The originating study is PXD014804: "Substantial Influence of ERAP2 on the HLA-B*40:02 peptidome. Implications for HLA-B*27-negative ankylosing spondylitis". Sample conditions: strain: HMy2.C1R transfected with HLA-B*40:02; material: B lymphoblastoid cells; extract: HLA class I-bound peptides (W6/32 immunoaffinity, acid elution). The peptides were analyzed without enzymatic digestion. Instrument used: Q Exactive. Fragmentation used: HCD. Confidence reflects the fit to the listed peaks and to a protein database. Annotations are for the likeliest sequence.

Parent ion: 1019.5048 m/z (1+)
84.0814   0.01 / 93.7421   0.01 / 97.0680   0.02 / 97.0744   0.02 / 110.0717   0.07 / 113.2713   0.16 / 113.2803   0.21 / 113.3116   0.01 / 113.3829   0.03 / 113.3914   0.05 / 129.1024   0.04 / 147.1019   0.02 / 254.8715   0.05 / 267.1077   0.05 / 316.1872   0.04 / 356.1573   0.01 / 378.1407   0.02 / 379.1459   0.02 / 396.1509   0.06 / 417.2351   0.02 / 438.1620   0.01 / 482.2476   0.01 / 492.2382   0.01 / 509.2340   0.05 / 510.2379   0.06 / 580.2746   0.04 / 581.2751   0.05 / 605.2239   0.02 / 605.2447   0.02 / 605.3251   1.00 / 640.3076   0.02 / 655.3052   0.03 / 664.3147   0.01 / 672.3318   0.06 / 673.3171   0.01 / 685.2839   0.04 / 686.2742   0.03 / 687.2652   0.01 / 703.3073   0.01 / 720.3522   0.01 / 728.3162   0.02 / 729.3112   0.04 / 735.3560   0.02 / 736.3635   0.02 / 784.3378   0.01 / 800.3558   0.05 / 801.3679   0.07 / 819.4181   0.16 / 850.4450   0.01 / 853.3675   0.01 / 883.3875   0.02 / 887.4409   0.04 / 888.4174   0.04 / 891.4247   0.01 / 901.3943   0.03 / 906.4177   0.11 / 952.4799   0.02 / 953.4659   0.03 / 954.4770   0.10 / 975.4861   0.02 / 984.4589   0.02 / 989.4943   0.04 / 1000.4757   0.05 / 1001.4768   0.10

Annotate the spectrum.
605.3251 is y5; 720.3522 is y6 +D; 819.4181 is y7 +V; 672.3318 is b6; 801.3679 is b7 +E; 888.4174 is b8 +S; 655.3052 is b6-NH3; 784.3378 is b7-NH3; 1001.4768 is precursor-H2O

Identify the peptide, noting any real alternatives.
AEVDTRESL
Match confidence: almost certain
Next best: none in contention

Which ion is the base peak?
m/z 605.3251 is y5: the last 5 residues (TRESL), charge 1+.

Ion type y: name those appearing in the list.
y5, y6 and y7.

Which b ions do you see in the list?
b6, b7 and b8.

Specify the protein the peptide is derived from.
RNA helicase aquarius (AQR, O60306), residues 357 to 365.